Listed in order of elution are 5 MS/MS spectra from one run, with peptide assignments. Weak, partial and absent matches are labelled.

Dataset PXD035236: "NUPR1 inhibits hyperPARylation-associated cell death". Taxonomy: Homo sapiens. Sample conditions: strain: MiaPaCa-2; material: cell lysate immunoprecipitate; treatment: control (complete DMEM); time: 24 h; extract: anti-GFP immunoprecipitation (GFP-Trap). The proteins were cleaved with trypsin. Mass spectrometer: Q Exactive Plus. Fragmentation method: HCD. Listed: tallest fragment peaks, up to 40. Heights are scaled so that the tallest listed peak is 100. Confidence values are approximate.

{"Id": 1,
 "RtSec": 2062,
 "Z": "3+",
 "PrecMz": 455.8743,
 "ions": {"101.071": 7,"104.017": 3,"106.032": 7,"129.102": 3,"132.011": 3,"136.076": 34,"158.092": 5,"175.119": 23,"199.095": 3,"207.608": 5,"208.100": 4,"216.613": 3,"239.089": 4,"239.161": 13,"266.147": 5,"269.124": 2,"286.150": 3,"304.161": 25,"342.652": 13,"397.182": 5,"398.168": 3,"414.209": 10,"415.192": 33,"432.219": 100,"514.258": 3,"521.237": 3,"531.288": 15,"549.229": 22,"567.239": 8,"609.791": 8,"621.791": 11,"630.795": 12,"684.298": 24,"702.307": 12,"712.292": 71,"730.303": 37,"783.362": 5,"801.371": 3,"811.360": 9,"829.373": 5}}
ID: TGC[Carbamidomethyl]ETVDAVQER with an M+1 precursor 75%
Labelled peaks: 175.12 y1, 304.16 y2, 432.22 y3, 216.61 y3(2+), 531.29 y4, 266.15 y4(2+), 158.09 y1-NH3, 286.15 y2-H2O, 414.21 y3-H2O, 415.19 y3-NH3, 207.61 y3-H2O(2+), 208.10 y3-NH3(2+), 514.26 y4-NH3, 101.07 imm. Q

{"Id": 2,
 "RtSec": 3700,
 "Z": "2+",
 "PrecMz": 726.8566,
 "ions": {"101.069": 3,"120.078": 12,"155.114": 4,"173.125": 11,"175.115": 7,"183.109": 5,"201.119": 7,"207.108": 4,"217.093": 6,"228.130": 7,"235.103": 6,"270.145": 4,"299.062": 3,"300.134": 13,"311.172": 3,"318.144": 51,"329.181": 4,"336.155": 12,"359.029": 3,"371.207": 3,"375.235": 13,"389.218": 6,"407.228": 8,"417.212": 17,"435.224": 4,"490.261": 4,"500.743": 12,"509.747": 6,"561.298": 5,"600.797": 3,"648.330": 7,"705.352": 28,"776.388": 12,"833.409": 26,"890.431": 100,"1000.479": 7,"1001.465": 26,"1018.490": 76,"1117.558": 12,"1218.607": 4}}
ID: AELVQGQSAPVGM[Oxidation]K + a sodium ion in place of a proton (+21.982 Da) (site open) 40%
Labelled peaks: 705.35 y7, 833.41 y8, 417.21 y8(2+), 890.43 y9, 1018.49 y10, 509.75 y10(2+), 1117.56 y11, 336.16 b3, 435.22 b4, 1000.48 y10-H2O, 1001.47 y10-NH3, 500.74 y10-H2O(2+), 318.14 b3-H2O, 101.07 imm. Q

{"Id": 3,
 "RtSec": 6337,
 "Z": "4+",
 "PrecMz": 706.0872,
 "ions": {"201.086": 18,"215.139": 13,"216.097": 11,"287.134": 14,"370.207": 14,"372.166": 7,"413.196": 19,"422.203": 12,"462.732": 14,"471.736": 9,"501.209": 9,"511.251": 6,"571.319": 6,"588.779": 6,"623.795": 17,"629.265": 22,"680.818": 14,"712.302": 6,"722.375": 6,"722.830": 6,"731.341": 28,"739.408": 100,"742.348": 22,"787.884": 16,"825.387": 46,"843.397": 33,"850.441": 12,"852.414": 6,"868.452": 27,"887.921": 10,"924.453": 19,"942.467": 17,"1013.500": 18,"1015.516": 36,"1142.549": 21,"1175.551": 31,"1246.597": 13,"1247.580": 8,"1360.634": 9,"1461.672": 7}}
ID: no reliable match

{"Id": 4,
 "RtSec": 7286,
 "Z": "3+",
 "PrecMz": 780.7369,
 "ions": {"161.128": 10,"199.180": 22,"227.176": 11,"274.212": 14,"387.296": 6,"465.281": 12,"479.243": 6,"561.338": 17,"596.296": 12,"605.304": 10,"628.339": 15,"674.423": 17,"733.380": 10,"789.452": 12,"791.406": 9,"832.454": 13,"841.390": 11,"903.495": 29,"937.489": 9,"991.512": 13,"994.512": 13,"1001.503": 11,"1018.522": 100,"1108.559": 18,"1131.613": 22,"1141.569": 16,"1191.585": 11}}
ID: IITHPNFNGNTLDNDIM[Carbamidomethyl]LIK 55%; else IITHPNFNGNTLDNDIMLIK[Carbamidomethyl] 10%
Same sequence; the site is what is uncertain.
Labelled peaks, taking the likeliest candidate: 561.34 y4, 674.42 y5, 789.45 y6, 903.50 y7, 1018.52 y8, 1131.61 y9, 227.18 b2, 465.28 b4, 937.49 b8, 994.51 b9, 1108.56 b10, 605.30 b11(2+), 1001.50 y8-NH3, 1191.59 b11-H2O, 596.30 b11-H2O(2+), 199.18 a2

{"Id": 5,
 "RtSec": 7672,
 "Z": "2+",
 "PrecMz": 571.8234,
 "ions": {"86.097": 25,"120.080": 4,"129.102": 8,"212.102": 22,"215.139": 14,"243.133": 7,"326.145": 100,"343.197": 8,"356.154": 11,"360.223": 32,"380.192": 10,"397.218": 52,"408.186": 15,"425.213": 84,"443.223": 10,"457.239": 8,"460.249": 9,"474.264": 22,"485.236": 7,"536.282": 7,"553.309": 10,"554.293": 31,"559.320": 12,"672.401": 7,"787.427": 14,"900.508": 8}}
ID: EIIDLVLD[Carbamidomethyl]R 70%
Labelled peaks: 460.25 y3, 559.32 y4, 672.40 y5, 787.43 y6, 900.51 y7, 243.13 b2, 443.22 y3-NH3, 215.14 a2, 86.10 imm. L/I